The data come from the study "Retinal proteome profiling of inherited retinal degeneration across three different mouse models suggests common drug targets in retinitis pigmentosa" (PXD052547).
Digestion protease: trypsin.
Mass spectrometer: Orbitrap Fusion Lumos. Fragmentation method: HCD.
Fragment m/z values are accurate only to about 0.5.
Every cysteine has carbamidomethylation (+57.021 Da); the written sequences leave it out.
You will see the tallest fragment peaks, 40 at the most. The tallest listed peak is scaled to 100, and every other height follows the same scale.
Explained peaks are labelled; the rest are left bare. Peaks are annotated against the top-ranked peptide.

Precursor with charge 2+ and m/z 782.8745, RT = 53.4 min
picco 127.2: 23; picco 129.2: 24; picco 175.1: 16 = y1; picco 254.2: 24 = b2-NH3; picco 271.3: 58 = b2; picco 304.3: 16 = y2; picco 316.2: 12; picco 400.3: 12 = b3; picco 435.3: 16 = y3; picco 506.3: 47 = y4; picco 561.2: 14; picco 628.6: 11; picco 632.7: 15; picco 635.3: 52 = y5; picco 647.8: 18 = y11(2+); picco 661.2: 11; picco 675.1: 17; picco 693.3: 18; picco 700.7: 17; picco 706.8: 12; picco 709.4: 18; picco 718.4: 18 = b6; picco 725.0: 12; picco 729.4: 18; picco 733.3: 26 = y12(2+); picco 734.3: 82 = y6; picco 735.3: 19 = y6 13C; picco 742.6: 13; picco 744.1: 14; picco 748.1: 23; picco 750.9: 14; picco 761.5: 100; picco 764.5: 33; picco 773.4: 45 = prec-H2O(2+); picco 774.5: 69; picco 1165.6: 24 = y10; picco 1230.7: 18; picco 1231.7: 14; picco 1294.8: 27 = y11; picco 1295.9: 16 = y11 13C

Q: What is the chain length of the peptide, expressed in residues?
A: A total of 13 residues.

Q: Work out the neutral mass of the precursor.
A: The calculation (m/z − 1.00728) × 2 returns 1563.734 Da.

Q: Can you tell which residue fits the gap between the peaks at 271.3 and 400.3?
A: The gap is 129.0, which matches glutamate (E), residue mass 129.0.

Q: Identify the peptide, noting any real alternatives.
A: VK[+43.0058]EGM[+15.9949]NIVEAMER
Certainty: good, 90%
Other candidates: nothing close